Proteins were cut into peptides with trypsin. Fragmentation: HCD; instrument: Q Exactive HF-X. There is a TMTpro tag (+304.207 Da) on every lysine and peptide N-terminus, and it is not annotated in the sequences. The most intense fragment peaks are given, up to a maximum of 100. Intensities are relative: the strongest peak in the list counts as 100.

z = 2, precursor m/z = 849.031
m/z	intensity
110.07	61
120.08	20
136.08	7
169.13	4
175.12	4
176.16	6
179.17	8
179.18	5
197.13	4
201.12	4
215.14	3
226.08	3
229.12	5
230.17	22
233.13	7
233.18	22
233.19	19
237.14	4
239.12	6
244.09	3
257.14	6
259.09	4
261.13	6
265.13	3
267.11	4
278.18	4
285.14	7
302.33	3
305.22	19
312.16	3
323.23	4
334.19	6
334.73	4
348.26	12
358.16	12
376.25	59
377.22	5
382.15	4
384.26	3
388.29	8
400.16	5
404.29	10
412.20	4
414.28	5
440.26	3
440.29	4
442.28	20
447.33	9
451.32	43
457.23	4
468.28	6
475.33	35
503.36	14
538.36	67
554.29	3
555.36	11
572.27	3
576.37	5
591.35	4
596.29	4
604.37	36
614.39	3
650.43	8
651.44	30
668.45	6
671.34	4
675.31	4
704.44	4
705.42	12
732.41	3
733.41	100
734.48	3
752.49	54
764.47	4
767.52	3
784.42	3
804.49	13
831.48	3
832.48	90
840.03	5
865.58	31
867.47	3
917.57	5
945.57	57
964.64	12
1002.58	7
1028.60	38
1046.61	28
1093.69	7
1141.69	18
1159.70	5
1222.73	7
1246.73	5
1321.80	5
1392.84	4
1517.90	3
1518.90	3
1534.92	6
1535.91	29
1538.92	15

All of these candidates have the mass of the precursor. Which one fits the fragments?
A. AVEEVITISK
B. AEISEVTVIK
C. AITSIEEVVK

Candidate A. Matched b and y ions by option: 18 for A, 5 for B and 4 for C.

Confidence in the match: secure, 99%
Annotated peaks: 733.41 is b(4), 832.48 is b(5), 538.36 is y(2), 376.25 is b(1), 945.57 is b(6), 752.49 is y(4), 451.32 is y(1), 1028.60 is b(7)-H2O, 604.37 is b(3), 475.33 is b(2), 865.58 is y(5), 651.44 is y(3), 1046.61 is b(7), 305.22 is cleaved tag, 1141.69 is b(8)-H2O, 804.49 is a(5), 348.26 is a(1), 964.64 is y(6), 705.42 is a(4), 358.16 is int(VEE), 447.33 is a(2), 1222.73 is y(8), 1093.69 is y(7), 229.12 is int(VE), 576.37 is a(3), 840.03 is precursor-H2O(2+), 1321.80 is y(9), 1159.70 is b(8), 1246.73 is b(9), 917.57 is a(6), 457.23 is int(VEEV), 201.12 is int(IS), 197.13 is int(IT-H2O), 259.09 is int(EE), 215.14 is int(IT), 734.48 is y(4)-H2O